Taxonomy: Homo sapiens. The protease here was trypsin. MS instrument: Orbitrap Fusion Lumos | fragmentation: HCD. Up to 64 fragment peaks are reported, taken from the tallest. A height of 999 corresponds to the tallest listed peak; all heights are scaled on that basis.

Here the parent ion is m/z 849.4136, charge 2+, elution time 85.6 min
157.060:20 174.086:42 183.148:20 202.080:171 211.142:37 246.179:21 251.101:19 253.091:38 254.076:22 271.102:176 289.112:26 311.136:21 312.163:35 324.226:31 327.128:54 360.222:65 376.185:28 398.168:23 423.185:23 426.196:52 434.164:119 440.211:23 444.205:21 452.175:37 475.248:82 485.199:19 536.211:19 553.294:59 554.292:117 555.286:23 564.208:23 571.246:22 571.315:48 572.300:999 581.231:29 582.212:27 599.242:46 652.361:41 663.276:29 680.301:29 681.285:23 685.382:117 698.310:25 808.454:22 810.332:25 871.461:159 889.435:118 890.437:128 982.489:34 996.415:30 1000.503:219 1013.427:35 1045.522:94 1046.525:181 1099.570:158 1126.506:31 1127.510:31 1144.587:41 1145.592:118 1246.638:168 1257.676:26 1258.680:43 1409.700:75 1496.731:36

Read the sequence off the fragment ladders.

The precursor has m/z 849.4136 and charge 2+, which gives a neutral mass of 1696.813 Da.

For the y series, read from the C-terminus and start from water plus a proton (19.018):
y2 246.179: +227.161 = maybe K + V; order not shown
y3 360.222: +114.043 = N
y4 475.248: +115.026 = a gap consistent with D
y5 572.300: +97.052 = P
y6 685.382: +113.082 = L/I
y7 871.461: +186.079 = W
y8 1000.503: +129.042 = E
y9 1099.570: +99.067 = V
y10 1246.638: +147.068 = F
y11 1409.700: +163.062 = Y
y12 1496.731: +87.031 = S
Step from the last y ion to MH+: 201.09 = maybe N + S; order not shown

Stepping through the b ions from the N-terminus, beginning from a proton (1.007):
b2 202.080: +201.073 = maybe N + S; order not shown
b3 289.112: +87.032 = S
b4 452.175: +163.063 = Y
b5 599.242: +147.067 = F
b6 698.310: +99.068 = V
b8 1013.427: +315.117 = maybe E + W; order not shown
b9 1126.506: +113.079 = L/I

These steps get as far as <gap 201.073>SYFVEWLP<gap 115.026>N<gap 227.161>, leaving the gaps open. Leu and Ile weigh the same, so both are written L.

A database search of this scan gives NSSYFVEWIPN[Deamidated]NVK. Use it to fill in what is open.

201.073: NS, 201.075 by calculation
115.026: N[Deamidated], 115.027 by calculation
227.161: VK, 227.163 by calculation
Whole peptide: calculated 1696.810 Da, measured 1696.813.

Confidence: 0.98
Fragment matches: y(2) (246.18), y(3) (360.22), y(4) (475.25), y(5) (572.30), y(6) (685.38), y(7) (871.46), y(8) (1000.50), y(9) (1099.57), y(10) (1246.64), y(11) (1409.70), y(12) (1496.73), b(2) (202.08), b(3) (289.11), b(4) (452.18), b(5) (599.24), b(6) (698.31), b(8) (1013.43), b(9) (1126.51), y(8)-18 (982.49), b(3)-18 (271.10), b(4)-18 (434.16), b(5)-18 (581.23), b(5)-17 (582.21), b(6)-18 (680.30), b(6)-17 (681.29), b(7)-17 (810.33), a(2) (174.09), a(5) (571.25), IP-28 internal (183.15), IP internal (211.14), SY internal (251.10), YF internal (311.14), PN[Deamidated]N internal (327.13), FVE internal (376.19), SYF internal (398.17), PN[Deamidated]NV internal (426.20), IPN[Deamidated]N internal (440.21), SSYF internal (485.20), b(9) 13C (1127.51)